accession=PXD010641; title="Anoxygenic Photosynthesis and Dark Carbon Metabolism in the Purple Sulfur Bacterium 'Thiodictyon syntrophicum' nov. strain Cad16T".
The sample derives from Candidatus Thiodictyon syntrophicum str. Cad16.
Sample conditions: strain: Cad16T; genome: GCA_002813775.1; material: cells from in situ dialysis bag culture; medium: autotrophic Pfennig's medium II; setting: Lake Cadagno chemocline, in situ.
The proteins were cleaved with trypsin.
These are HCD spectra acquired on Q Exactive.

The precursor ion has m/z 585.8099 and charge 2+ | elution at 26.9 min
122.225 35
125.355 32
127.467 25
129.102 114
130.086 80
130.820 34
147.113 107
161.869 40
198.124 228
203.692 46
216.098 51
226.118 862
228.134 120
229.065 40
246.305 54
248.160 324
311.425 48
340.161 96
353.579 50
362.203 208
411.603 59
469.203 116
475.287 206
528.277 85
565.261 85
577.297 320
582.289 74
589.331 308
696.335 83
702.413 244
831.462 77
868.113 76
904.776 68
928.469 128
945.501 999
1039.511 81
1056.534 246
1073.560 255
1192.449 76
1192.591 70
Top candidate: PQNELNLNTK (prob. 99%)
Elemental formula: C49H83N15O18 | Backbone bonds with an ion: 9 of 9 | From protein: Protein-export protein SecB (secB, A0A2K8U282) | Position in protein: 40-49 | Taxon: Candidatus Thiodictyon | Residues whose order the peaks leave open: none
Assigned peaks: y1-H2O = 129.102, y1-NH3 = 130.086, y1 = 147.113, a2 = 198.124, internal-NT = 216.098, b2 = 226.118, internal-LN = 228.134, y2 = 248.160, b3 = 340.161, y3 = 362.203, b4 = 469.203, y4 = 475.287, y9-H2O++ = 528.277, b5-NH3 = 565.261, prec-NH3++ = 577.297, b5 = 582.289, y5 = 589.331, b6 = 696.335, y6 = 702.413, y7 = 831.462, y8-NH3 = 928.469, y8 = 945.501, y9-NH3 = 1056.534, y9 = 1073.560